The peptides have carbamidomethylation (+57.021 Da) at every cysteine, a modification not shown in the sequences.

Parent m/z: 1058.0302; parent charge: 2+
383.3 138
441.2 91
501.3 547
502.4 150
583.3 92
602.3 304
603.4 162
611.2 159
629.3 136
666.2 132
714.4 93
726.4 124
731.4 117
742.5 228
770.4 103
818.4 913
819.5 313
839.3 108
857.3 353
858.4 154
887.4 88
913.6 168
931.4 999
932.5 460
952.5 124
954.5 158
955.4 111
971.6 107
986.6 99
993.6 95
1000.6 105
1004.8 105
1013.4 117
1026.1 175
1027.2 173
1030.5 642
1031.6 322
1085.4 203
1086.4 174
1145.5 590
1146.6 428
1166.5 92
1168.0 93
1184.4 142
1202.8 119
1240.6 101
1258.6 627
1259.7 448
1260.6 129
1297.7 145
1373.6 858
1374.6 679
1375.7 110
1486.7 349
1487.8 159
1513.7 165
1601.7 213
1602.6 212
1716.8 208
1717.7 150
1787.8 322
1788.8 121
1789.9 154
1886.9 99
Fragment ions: y5 501.3; y6 +T 602.3; y7 +E 731.4; y8 +S 818.4; y9 +L 931.4; y10 +V 1030.5; y11 +D 1145.5; y12 +L 1258.6; y13 +D 1373.6; y14 +I 1486.7; y15 +D 1601.7; y16 +D 1716.8; y17 +A 1787.8; y18 +V 1886.9; b6 629.3; b8 +ID 857.3; b10 +LD 1085.4; b11 +V 1184.4; b12 +L 1297.7; b14 +SE 1513.7; y10-NH3 1013.4; y12-H2O 1240.6; b6-H2O 611.2; b8-H2O 839.3; b9-H2O 952.5; b11-H2O 1166.5; a7 or y7-NH3 714.4; y5 isotope 502.4; y8 isotope 819.5; b8 isotope 858.4; y9 isotope 932.5; y10 isotope 1031.6; b10 isotope 1086.4; y11 isotope 1146.6; y12 isotope 1259.7; y13 isotope 1374.6; y14 isotope 1487.8; y15 isotope 1602.6; y16 isotope 1717.7; y17 isotope 1788.8
Best hit: MPVADDIDLDVLSETPVSAK (99%)
Modified residues: none
Theoretical neutral mass: 2114.0453 Da
Mass error: +0.3 ppm
Matched intensity: 80%
Cleavages seen: 14 of 19
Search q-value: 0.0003
Source protein: AAA ATPase (TCDM_05753, V5BI42)
Precursor neutral mass: 2114.046 Da
Order not fixed by the main ion series: M1-P2, P16-K20

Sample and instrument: Sample source (organism): Trypanosoma cruzi Dm28c. Sample details: strain: Dm28c; treatment: pull-down bait TcSub2. The peptides result from digestion with trypsin. Measured on LTQ Orbitrap XL ETD. MS2 resolution: low (0.5 m/z tolerance).